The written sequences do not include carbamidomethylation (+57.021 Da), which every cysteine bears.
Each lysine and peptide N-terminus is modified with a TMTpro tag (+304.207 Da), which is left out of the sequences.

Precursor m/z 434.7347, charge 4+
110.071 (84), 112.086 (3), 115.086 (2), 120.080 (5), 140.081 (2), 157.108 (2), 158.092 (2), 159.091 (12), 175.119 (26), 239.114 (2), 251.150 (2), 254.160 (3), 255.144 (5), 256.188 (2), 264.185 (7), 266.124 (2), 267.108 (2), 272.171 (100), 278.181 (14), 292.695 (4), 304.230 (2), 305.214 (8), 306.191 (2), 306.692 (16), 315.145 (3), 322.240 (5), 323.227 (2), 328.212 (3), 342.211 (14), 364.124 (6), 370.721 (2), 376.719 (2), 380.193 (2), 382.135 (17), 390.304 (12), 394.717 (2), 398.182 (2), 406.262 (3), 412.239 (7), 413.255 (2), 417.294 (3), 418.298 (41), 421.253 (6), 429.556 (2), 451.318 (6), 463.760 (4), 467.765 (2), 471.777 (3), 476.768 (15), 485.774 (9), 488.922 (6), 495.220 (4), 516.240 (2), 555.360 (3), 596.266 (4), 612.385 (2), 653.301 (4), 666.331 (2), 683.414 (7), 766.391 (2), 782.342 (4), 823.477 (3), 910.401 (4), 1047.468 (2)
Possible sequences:
1) LHGAWTLHEDPR | very strong
Mods: only the fixed ones; Calculated mass: 1734.9126 Da; Cleavages seen: 9 of 11; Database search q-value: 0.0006; Protein: Calpain-5 (CAPN5, O15484); Protein positions: 359-370; Organism: Homo sapiens; Neutral mass: 1734.910 Da
Labelled peaks: imm H at 110.071, imm R-NH3 at 112.086, y1-H2O at 157.108, y1-NH3 at 158.092, imm W at 159.091, y1 at 175.119, internal-HE-CO at 239.114, internal-LH at 251.150, y2-H2O at 254.160, y2-NH3 at 255.144, internal-HGA at 266.124, internal-HE at 267.108, y2 at 272.171, b2++ at 278.181, intact tag at 305.214, b3++ at 306.692, internal-GAW at 315.145, b4++ at 342.211, internal-HED-H2O at 364.124, internal-LHE at 380.193, internal-HED at 382.135, a1 at 390.304, b1 at 418.298, b6-H2O++ at 476.768, b6++ at 485.774, b10+++ at 488.922, internal-LHED at 495.220, y4 at 516.240, b2 at 555.360, y5 at 653.301, b4 at 683.414

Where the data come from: Sample from Homo sapiens. Conditions of this sample: run type: fraction series; material: spinal cord tissue; extract: high-pH reversed-phase peptide fraction; fraction: 86. Enzyme: trypsin. Fragmentation by HCD; spectra measured on Orbitrap Astral.